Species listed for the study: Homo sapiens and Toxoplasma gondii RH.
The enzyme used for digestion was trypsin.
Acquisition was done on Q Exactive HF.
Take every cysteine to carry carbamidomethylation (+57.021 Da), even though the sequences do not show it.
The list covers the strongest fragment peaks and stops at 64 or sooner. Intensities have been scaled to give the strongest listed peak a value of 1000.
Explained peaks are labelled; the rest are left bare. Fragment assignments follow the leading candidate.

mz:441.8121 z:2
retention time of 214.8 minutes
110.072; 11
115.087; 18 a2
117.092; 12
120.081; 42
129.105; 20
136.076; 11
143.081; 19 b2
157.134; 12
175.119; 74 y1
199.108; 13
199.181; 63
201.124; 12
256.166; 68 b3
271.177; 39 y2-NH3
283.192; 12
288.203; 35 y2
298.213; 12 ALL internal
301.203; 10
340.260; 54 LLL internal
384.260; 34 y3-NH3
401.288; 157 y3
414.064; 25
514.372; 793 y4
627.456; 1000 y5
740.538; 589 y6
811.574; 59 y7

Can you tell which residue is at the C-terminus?
That is arginine (R).

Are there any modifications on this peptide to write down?
No, nothing to report.

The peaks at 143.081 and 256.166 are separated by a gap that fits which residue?
The step is 113.085; leucine or isoleucine (L/I) has residue mass 113.084 and matches it.

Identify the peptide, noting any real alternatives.
1. AALLLLLR, near certain, 99%

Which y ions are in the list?
y1, y2, y3, y4, y5, y6 and y7.

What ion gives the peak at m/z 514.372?
m/z 514.372: y4, the last 4 residues (LLLR), charge 1+.

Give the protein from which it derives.
Uncharacterized protein (BN1205_036570, V4ZBB4, Toxoplasma gondii), residues 1903 to 1910.